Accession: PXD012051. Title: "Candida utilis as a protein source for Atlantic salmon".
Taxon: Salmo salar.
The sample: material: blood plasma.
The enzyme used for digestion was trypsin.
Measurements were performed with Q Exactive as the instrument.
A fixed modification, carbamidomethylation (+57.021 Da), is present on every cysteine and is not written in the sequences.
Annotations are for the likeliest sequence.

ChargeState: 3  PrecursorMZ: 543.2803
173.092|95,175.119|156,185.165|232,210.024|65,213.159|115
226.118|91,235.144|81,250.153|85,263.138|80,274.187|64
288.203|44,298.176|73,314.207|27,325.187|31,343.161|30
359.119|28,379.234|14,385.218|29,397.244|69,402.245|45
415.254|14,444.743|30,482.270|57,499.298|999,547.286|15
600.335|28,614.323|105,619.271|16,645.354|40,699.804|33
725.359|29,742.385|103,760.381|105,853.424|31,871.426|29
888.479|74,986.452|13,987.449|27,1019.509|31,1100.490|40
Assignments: 175.119 is y1+ | 274.187 is y2+ | 402.245 is y3+ | 499.298 is y4+ | 250.153 is y4++ | 614.323 is y5+ | 742.385 is y6+ | 871.426 is y7+ | 986.452 is y8+ | 1100.490 is y9+ | 213.159 is b2+ | 314.207 is b3+ | 415.254 is b4+ | 385.218 is y3-NH3+ | 482.270 is y4-NH3+ | 725.359 is y6-NH3+ | 397.244 is b4-H2O+ | 185.165 is a2+ | 226.118 is int PQ | 325.187 is int PQV | 343.161 is int LND | 359.119 is int NDE
Interpretation: VITTLNDEQDPQVR
Confidence: 0.99
Molecular formula: C68H114N20O26; Calculated monoisotopic mass: 1626.8213 Da; Precursor error: -1.4 ppm; Cleavages seen: 12 of 13; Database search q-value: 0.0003; Protein: Apolipoprotein B-100 (apoba, A0A1S3SQ44); Position in protein: 564-577; Neutral mass: 1626.819 Da; Stretches of unproven order: V1-I2